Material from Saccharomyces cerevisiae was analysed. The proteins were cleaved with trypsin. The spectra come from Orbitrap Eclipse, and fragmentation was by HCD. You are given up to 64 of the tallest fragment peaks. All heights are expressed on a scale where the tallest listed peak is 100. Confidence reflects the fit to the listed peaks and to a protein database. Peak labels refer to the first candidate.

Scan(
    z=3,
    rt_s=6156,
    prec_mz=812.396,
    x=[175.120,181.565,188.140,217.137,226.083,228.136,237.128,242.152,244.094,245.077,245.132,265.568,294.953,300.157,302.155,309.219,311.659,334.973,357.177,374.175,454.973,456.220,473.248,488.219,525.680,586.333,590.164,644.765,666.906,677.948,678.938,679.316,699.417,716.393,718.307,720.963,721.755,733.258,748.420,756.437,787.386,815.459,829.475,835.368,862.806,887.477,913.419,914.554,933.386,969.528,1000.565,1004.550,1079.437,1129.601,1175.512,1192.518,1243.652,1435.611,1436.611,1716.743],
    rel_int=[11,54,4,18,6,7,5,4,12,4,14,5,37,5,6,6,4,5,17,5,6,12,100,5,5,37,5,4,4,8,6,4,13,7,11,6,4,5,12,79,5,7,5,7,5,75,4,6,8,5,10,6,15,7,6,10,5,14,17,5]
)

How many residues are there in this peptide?
21 residues in total.

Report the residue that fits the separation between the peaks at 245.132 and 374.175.
The match is glutamate (E): gap 129.043, residue mass 129.043.

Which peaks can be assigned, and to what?
175.12 (y(1)), 217.14 (a(2)), 228.14 (internal LN), 237.13 (y(4)++), 244.09 (internal QD), 245.08 (internal DE), 245.13 (b(2)), 302.16 (internal IMG), 357.18 (internal ELN), 374.18 (b(3)), 456.22 (y(4)-NH3), 473.25 (y(4)), 488.22 (internal NEIM), 586.33 (y(5)), 699.42 (y(6)), 756.44 (y(7)), 835.37 (b(7)), 887.48 (y(8)), 1000.57 (y(9)), 1079.44 (b(9)), 1129.60 (y(10)), 1192.52 (b(10)), 1243.65 (y(11)), 1435.61 (b(12)), 1436.61 (b(12) iso1)

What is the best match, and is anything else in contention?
{"MLEEGFQDELNEIMGLLPSNR": 0.99}

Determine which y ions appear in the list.
y1, y4, y5, y6, y7, y8, y9, y10 and y11.

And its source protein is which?
ATP-dependent RNA helicase DRS1 (DRS1, P32892), residues 390 to 410.